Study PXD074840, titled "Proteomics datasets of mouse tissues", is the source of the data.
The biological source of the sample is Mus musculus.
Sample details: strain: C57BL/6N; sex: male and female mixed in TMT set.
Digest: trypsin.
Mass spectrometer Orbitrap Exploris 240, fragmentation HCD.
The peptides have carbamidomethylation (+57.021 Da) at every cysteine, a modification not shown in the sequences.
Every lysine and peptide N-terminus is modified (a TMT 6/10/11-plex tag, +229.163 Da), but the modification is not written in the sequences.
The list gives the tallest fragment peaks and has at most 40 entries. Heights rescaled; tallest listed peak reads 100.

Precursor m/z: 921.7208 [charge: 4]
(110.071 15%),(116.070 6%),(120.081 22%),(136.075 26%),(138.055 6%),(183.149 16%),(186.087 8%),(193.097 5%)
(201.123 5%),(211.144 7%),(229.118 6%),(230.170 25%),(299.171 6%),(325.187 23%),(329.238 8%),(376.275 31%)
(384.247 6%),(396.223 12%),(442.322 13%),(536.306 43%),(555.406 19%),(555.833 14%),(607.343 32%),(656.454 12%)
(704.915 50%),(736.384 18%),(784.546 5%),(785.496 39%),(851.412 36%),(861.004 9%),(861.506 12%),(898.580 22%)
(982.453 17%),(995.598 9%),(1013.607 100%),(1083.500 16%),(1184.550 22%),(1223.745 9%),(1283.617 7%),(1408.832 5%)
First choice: VIITEIDPINALQAAMEGYEVTTMDEACK
Confidence in the match: 99%
Modified residues: only the fixed ones | Elemental formula: C154[13C]8H265N35[15N]2O53S3 | Precursor mass error: -0.2 ppm | Explained intensity: 80% | Bond coverage: 18 of 28 | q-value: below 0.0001 | Measured neutral mass: 3682.854 Da | Residues the ladder does not order: P8-I9, N10-A11, L12-E20
Assignments:
imm Y: 136.08
internal-PI-28: 183.15
internal-NA: 186.09
internal-VT: 201.12
internal-PI: 211.14
internal-ID: 229.12
intact tag: 230.17
internal-INA: 299.17
internal-PIN: 325.19
b_1: 329.24
y_1: 376.28
internal-PINA: 396.22
b_2: 442.32
y_2: 536.31
b_3: 555.41
y_3: 607.34
b_4: 656.45
y_4: 736.38
b_5: 785.50
y_5: 851.41
b_6: 898.58
y_6: 982.45
b_7-18: 995.60
b_7: 1013.61
y_7: 1083.50
y_8: 1184.55
b_9: 1223.75
y_9: 1283.62
b_11: 1408.83